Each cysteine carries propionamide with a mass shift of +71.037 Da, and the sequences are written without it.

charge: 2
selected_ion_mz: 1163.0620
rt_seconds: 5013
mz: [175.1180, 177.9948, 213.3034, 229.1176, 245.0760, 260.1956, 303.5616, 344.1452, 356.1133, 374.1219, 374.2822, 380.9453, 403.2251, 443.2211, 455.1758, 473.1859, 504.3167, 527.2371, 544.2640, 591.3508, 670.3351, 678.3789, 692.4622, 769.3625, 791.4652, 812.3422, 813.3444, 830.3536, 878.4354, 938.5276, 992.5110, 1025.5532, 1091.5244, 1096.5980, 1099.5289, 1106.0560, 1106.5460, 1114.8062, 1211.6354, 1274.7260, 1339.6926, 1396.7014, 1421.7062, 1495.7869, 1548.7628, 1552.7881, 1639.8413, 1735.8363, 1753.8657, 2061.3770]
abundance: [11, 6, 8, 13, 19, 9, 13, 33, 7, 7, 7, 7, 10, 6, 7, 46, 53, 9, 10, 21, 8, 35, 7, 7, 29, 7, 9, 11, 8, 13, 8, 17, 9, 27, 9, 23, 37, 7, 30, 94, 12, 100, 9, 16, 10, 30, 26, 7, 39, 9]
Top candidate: VEDEVNSGVGQDASFLSSPFLK
Confidence: 99%
Other candidates: none close
Molecular formula: C102H157N25O37 | Theoretical neutral mass: 2324.1172 Da | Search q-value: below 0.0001 | From protein: Solute carrier family 35 member A4 (SLC35A4, A0A452DK75) | Residues: 28-49 | Protein's organism: Bos taurus | Precursor neutral mass: 2324.109 Da
Fragment annotation: 229.1176 = b2 | 245.0760 = internal ED | 260.1956 = y2 | 344.1452 = b3 | 455.1758 = b4-H2O | 473.1859 = b4 | 504.3167 = y4 | 591.3508 = y5 | 670.3351 = y12++ | 678.3789 = y6 | 791.4652 = y7 | 812.3422 = b8-H2O | 830.3536 = b8 | 938.5276 = y8 | 1025.5532 = y9 | 1096.5980 = y10 | 1211.6354 = y11 | 1339.6926 = y12 | 1396.7014 = y13 | 1495.7869 = y14 | 1552.7881 = y15 | 1639.8413 = y16 | 1735.8363 = y17-H2O | 1753.8657 = y17

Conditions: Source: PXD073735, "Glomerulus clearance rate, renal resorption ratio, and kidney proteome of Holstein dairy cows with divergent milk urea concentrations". The analysed material came from Bos taurus. Conditions of this sample: strain: German Holstein; material: kidney cortex and medulla; medium: total mixed ration, 15% crude protein. Protease used: trypsin. The spectra were recorded on Q Exactive HF.